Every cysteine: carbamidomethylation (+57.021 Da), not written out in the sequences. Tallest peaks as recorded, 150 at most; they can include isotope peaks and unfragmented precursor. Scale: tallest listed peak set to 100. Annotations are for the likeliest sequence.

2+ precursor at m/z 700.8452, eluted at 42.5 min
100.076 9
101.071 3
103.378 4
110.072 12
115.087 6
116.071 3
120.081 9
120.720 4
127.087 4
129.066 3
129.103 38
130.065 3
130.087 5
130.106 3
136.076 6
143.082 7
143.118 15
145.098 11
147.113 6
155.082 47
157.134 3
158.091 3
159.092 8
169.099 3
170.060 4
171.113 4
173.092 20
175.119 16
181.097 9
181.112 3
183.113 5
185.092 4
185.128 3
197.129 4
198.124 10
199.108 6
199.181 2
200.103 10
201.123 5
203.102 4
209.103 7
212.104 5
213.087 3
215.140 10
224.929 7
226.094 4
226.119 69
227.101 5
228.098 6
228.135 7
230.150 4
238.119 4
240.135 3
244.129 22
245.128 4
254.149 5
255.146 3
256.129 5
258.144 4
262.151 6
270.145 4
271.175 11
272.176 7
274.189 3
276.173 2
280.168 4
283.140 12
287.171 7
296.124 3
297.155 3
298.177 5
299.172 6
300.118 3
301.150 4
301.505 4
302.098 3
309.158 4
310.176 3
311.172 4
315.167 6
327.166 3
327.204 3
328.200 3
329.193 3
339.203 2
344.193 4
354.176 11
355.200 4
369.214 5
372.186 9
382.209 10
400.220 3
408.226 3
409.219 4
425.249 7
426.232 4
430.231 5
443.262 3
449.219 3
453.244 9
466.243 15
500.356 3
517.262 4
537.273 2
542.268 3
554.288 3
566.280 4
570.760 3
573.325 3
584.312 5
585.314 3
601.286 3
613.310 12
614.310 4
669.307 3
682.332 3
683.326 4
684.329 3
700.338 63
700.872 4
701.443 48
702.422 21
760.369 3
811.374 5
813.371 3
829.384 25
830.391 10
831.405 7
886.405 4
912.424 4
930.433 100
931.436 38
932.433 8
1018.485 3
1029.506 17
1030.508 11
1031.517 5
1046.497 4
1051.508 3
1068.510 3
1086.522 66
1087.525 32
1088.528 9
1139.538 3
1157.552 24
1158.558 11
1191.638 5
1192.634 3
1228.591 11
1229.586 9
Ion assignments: 930.43: y8, 226.12: b3-H2O, 1086.52: y10, 155.08: b2-H2O, 931.44: y8 isotope, 1087.53: y10 isotope, 829.38: y7, 1157.55: y11, 244.13: b3, 173.09: b2, 1029.51: y9, 175.12: y1, 466.24: y4, 613.31: y5, 354.18: b5-H2O, 1030.51: y9 isotope, 1158.56: y11 isotope, 145.10: a2, 1228.59: y12, 200.10: internal AAG, 830.39: y7 isotope, 1088.53: y10 2nd isotope, 1229.59: y12 isotope, 120.08: immonium F, 372.19: b5, 453.24: b6-H2O, 932.43: y8 2nd isotope, 143.08: internal AA, 287.17: a4, 228.14: internal AGV, 315.17: b4, 115.09: internal AA-CO, 299.17: internal AAGV, 262.15: y2, 201.12: internal VT, 811.37: y7-H2O, 1031.52: y9 2nd isotope, 183.11: internal VT-H2O, 409.22: y3, 301.15: internal TAAG, 258.14: internal GVT, 912.42: y8-H2O, 245.13: y2-NH3, 614.31: y5 isotope, 344.19: a5, 297.16: b4-H2O, 1139.54: b12, 554.29: b7-H2O, 240.14: internal GVT-H2O, 158.09: y1-NH3, 1068.51: y10-H2O, 129.07: internal AG, 682.33: y6-H2O, 101.07: internal AG-CO, 449.22: y4-NH3
Best hit: ATAAGVTESFGFSR - confident, 99%
Mods: none
Molecular formula: C61H93N17O21
Calculated monoisotopic mass: 1399.6732 Da
Mass error: +1.9 ppm
Backbone bonds with an ion: 11 of 13
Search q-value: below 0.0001
Neutral mass: 1399.676 Da
Residues whose order the peaks leave open: A1-T2, E8-S9

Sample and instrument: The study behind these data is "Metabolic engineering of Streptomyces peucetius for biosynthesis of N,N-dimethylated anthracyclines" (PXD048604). Species: Streptomyces peucetius subsp. caesius. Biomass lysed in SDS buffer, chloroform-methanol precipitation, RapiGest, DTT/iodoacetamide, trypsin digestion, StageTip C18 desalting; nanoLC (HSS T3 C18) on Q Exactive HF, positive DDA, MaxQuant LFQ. The proteins underwent trypsin digestion. MS/MS on Q Exactive HF, fragmentation by HCD.